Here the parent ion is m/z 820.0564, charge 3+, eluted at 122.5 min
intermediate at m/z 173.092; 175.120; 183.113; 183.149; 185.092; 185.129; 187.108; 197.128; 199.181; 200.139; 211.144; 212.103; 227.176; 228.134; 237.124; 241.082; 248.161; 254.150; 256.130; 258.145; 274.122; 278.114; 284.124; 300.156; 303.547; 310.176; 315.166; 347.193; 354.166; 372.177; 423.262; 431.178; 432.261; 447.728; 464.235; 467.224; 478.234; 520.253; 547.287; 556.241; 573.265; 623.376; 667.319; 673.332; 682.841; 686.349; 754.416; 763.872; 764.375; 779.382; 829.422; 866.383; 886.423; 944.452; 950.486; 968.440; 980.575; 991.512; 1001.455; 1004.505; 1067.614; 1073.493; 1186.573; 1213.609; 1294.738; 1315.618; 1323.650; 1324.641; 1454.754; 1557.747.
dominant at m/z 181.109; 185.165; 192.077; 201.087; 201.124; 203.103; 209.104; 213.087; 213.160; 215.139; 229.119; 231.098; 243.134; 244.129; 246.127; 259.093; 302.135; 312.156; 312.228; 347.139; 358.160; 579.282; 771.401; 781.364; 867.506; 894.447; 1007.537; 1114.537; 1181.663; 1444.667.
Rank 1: TEAEVEELLEELEDHLTMAEK
Reliability: 99%
Molecular formula: C104H168N24O42S | Order not fixed by the main ion series: T1-E2, V5-L8, H15-L16, A19-K21
Fragment assignments: 203.103 = a2 | 213.087 = b2-H2O | 231.098 = b2 | 258.145 = y2-H2O | 284.124 = b3-H2O | 300.156 = internal AEV | 302.135 = b3 | 347.193 = y3 | 354.166 = internal EEL-H2O | 358.160 = internal EVE | 372.177 = internal EEL | 431.178 = b4 | 467.224 = internal DHLT | 478.234 = y4 | 579.282 = y5 | 779.382 = y13 2+ | 829.422 = y7 | 944.452 = y8 | 1073.493 = y9 | 1114.537 = y19 2+ | 1186.573 = y10 | 1315.618 = y11 | 1444.667 = y12 | 1557.747 = y13
Probably co-isolated: SVC[+57.0215]INSILMSLLYK (2+), giving 187.108 = b2 | 310.176 = y2 | 347.139 = b3 | 423.262 = y3 | 623.376 = y5 | 754.416 = y6 | 867.506 = y7 | 1067.614 = y9 | 1181.663 = y10 | 1294.738 = y11

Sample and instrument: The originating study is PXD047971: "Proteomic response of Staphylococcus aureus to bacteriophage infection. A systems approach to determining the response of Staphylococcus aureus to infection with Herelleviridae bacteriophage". The sample material stems from Staphylococcus aureus. Recorded for this sample: strain: SA191REV (sequence type 239); material: cells; medium: LB. The enzyme used for digestion was trypsin. The measurements were made on Q Exactive HF.